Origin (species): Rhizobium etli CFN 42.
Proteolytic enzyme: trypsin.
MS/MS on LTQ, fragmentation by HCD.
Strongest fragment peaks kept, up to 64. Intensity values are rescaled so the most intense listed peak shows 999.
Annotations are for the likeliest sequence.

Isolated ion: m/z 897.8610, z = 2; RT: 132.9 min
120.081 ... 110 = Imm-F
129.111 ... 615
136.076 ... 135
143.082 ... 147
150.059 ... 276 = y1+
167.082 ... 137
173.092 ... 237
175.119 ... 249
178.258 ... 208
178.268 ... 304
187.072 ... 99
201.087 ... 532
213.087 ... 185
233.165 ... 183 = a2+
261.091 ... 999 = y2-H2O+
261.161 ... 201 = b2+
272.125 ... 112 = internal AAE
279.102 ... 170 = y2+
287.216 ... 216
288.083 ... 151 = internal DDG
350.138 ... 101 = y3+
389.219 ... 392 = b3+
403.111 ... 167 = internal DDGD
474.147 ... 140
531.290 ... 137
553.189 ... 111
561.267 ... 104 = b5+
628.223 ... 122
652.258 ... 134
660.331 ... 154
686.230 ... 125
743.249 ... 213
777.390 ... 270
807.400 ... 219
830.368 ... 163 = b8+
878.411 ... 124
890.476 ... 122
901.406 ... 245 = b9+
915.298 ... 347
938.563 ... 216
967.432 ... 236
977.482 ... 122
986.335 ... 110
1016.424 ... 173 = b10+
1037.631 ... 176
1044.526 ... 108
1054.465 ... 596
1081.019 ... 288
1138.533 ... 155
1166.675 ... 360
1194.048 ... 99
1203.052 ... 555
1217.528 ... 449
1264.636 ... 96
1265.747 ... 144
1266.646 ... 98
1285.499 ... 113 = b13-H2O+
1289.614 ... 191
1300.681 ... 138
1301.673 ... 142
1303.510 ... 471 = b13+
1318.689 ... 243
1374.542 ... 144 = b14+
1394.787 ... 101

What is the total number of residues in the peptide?
Residues: 18.

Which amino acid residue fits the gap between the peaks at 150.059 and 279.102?
With a residue mass of 129.043, glutamate (E) matches the gap of 129.043.

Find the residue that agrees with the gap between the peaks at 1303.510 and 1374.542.
Taking the difference yields 71.032, in agreement with alanine (A), residue mass 71.037.

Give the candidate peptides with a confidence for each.
FLQN(+0.98)GGPDADDGDAAAEM (95%)

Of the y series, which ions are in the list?
y1, y2 and y3.

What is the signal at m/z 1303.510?
m/z 1303.510 represents b13+, namely the first 13 residues (FLQNGGPDADDGD), charge 1+.